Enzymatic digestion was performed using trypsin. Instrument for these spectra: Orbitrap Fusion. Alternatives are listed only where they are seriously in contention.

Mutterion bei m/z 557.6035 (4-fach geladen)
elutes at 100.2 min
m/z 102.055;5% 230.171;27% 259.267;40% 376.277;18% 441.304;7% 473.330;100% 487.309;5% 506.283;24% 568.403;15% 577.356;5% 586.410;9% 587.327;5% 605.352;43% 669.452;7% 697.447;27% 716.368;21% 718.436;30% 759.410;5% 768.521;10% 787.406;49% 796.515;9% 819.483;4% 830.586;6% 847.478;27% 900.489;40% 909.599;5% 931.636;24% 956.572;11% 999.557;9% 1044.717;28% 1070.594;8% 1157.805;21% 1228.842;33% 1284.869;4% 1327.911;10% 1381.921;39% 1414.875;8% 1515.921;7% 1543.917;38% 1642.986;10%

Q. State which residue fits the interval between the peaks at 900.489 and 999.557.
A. The step is 99.068; valine (V) has residue mass 99.068 and matches it.

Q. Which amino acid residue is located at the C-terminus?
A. K, that is, lysine.

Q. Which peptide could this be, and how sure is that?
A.
- (+229.16)-LDEEALVAILTK(+229.16)PK(+229.16), 99%

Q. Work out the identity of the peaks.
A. 102.055 E immonium, 230.171 whole tag, 376.277 y1, 473.330 y2, 587.327 b3, 669.452 LTK(+229.16)P internal, 716.368 b4, 759.410 a5, 787.406 b5, 830.586 y3, 900.489 b6, 931.636 y4, 999.557 b7, 1044.717 y5, 1070.594 b8, 1157.805 y6, 1228.842 y7, 1327.911 y8